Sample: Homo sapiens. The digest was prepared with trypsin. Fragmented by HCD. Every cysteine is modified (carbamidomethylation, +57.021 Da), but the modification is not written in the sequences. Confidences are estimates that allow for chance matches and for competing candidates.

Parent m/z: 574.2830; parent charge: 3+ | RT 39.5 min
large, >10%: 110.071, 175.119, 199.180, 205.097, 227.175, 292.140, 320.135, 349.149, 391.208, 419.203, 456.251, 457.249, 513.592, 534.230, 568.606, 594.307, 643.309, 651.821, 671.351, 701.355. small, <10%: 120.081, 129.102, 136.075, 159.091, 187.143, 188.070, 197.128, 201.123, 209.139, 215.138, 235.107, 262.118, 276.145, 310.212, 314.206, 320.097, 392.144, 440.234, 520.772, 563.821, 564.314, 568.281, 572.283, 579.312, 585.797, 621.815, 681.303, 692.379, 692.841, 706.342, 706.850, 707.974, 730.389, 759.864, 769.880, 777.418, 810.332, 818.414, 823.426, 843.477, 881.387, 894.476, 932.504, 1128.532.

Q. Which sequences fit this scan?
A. [Gln->pyro-Glu]-QAHVDFEAMLRQHR [0.99]

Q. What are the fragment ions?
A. 110.071 -> imm. H, 120.081 -> imm. F, 175.119 -> y1, 292.140 -> a3, 320.135 -> b3, 391.208 -> a4, 392.144 -> int(DFE), 419.203 -> b4, 440.234 -> y3, 456.251 -> y7 2+, 513.592 -> y12 3+, 520.772 -> y8 2+, 534.230 -> b5, 568.281 -> parent-H2O 3+, 568.606 -> parent-NH3 3+, 579.312 -> y4-NH3, 585.797 -> y9-NH3 2+, 594.307 -> y9 2+, 643.309 -> y10-NH3 2+, 651.821 -> y10 2+, 681.303 -> b6, 692.841 -> y11-NH3 2+, 701.355 -> y11 2+, 769.880 -> y12 2+, 810.332 -> b7, 823.426 -> y6-NH3, 881.387 -> b8, 894.476 -> y7-NH3